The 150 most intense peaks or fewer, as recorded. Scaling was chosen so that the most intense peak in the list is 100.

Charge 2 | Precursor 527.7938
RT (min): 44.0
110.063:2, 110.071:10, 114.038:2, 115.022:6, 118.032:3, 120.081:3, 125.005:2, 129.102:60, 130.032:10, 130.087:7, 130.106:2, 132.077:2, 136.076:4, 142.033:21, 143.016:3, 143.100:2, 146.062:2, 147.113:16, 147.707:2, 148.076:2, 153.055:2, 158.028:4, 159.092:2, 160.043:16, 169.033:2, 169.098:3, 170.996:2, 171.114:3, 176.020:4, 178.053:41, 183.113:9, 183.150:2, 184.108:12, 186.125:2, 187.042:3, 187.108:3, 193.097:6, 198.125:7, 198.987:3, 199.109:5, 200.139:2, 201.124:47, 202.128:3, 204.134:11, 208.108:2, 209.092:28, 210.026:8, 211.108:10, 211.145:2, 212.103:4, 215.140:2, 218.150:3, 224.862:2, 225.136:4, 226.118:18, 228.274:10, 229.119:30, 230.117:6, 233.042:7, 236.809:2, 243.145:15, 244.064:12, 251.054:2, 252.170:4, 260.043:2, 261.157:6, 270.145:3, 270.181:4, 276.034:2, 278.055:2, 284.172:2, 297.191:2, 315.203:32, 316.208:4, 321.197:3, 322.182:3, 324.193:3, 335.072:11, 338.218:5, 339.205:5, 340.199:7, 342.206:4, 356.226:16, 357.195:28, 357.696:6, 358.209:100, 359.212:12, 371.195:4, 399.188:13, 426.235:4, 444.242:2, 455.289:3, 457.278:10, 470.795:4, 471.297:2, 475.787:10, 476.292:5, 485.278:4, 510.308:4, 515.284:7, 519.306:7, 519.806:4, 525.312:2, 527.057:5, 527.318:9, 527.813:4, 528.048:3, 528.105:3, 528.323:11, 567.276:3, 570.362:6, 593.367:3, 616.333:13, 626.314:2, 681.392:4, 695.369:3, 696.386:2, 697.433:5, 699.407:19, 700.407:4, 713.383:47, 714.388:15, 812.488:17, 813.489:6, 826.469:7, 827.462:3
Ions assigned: 147.113 [y1]; 218.150 [y2]; 315.203 [y3]; 444.242 [y4]; 515.284 [y5]; 616.333 [y6]; 713.383 [y7]; 357.195 [y7++]; 826.469 [y8]; 229.119 [b2]; 342.206 [b3]; 129.102 [y1-H2O]; 130.087 [y1-NH3]; 200.139 [y2-H2O]; 297.191 [y3-H2O]; 426.235 [y4-H2O]; 695.369 [y7-H2O]; 211.108 [b2-H2O]; 324.193 [b3-H2O]; 201.124 [a2]; 270.145 [internal-PTA]; 399.188 [internal-PTAE]; 567.276 [internal-PTAEPA]; 130.106 [y1-H2O 13C]; 202.128 [a2 13C]; 316.208 [y3 13C]; 357.696 [y7++ 13C]; 714.388 [y7 13C]
Suggested sequence: EVLPTAEPAK (very high, 99%)
Modified residues: none
Chemical formula: C47H79N11O16
Theoretical neutral mass: 1053.5706 Da
Matched intensity: 35%
Neutral mass: 1053.573 Da
Stretches of unproven order: E1-V2
Likely also present: NKLELVPGGK/2 at m/z 527.82, with 204.134 [y2]; 243.145 [b2]; 261.157 [y3]; 358.209 [y4]; 457.278 [y5]; 570.362 [y6]; 699.407 [y7]; 812.488 [y8]

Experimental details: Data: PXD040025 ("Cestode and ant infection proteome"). The sample was taken from Temnothorax nylanderi. The proteins had been digested by trypsin. The spectra come from Q Exactive HF, and fragmentation was by HCD.